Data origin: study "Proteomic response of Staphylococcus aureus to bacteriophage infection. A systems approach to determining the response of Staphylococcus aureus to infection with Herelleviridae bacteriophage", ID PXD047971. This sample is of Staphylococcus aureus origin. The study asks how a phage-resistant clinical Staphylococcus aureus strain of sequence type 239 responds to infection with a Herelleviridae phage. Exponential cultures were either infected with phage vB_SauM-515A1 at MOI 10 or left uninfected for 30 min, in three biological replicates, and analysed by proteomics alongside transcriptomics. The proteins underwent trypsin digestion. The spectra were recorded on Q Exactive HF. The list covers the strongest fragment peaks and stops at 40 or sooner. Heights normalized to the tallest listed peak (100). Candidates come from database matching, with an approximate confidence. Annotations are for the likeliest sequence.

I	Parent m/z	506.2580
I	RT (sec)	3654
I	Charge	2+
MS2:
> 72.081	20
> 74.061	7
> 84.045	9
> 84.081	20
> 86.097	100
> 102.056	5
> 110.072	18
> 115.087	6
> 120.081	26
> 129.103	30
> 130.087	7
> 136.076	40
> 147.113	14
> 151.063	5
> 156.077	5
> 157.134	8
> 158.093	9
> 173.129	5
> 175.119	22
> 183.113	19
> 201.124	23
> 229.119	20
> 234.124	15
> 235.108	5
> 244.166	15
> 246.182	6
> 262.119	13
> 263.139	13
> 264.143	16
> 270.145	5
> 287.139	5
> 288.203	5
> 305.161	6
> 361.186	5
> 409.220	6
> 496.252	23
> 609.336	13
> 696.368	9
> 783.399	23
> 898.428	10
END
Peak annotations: Imm-L/I 86.097 | Imm-F 120.081 | y1-NH3 158.093 | y1 175.119 | a2 201.124 | b2 229.119 | int(SF) 235.108 | y2-NH3 305.161 | y3 409.220 | y4 496.252 | y5 609.336 | y6 696.368 | y7 783.399 | y8 898.428
Call: LDSSLSSFR (confidence 99%)
Modified residues: none
Elemental formula: C43H70N12O16
Precursor error: -1.8 ppm
Share of listed intensity explained: 48%
Backbone bonds with an ion: 7 of 8
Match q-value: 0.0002
Measured neutral mass: 1010.501 Da
Order taken from the database: S7-F8